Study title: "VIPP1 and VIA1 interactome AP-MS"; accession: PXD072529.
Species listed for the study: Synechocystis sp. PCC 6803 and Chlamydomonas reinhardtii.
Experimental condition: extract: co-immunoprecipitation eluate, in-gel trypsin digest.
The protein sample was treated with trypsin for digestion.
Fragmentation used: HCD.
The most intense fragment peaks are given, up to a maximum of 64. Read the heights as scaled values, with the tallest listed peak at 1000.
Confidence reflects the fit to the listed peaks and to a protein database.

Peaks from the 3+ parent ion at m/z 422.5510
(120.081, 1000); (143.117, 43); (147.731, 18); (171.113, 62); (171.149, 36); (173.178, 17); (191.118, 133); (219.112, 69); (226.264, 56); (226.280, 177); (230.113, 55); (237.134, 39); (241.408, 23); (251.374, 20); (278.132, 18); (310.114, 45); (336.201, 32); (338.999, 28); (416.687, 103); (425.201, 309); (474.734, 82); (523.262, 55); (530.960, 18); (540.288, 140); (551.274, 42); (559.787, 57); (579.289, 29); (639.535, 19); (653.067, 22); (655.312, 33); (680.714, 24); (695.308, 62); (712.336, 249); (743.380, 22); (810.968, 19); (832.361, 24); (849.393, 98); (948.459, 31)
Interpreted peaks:
230.113 y2 +PN
540.288 y5 +GPR
655.312 y6 +D
712.336 y7 +G
849.393 y8 +H
425.201 y8++
948.459 y9 +V
474.734 y9++
559.787 y11++ +AV
219.112 b2 +FA
523.262 y5-NH3
695.308 y7-NH3
832.361 y8-NH3
416.687 y8-NH3++
551.274 y11-NH3++
191.118 a2
143.117 internal AV-CO
171.113 internal AV
237.134 internal VH
310.114 internal HGD
336.201 internal VVH
120.081 imm F
Peptide call: FAVVHGDGPRPN (0.99)
Modified residues: none | Formula: C56H84N18O16 | Mass error: -0.1 ppm | Explained intensity: 83% | Backbone bonds with an ion: 8 of 11 | Protein match: Eukaryotic translation initiation factor 3 subunit B (CHLRE_03g190100v5, A8IRV6) | Location: 484-495 | Cleavage: one end was not made by the enzyme